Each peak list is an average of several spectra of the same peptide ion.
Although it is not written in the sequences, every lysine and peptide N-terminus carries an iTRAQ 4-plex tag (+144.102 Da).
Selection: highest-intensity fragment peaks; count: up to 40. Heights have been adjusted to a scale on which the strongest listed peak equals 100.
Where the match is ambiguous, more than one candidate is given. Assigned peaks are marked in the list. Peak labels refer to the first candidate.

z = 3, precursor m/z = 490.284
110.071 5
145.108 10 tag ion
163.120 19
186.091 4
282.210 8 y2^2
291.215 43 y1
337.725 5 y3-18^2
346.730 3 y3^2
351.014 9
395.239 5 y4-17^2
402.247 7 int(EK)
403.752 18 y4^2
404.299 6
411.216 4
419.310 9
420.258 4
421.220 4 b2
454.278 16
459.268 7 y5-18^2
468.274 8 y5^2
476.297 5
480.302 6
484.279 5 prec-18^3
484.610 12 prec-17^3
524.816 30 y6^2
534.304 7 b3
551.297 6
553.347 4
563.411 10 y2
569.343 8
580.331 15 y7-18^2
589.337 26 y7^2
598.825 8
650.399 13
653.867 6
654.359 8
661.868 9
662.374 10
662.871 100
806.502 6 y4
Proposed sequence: FELENEKK - 99%
Chemical formula: C58[13C]9H109N14[15N]3O19
Calculated monoisotopic mass: 1467.8299 Da
Share of listed intensity explained: 47%
Cleavages seen: 7 of 7
Order not shown by the fragments: none

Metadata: Sample from Plasmodium falciparum. Peptide fragmentation: HCD.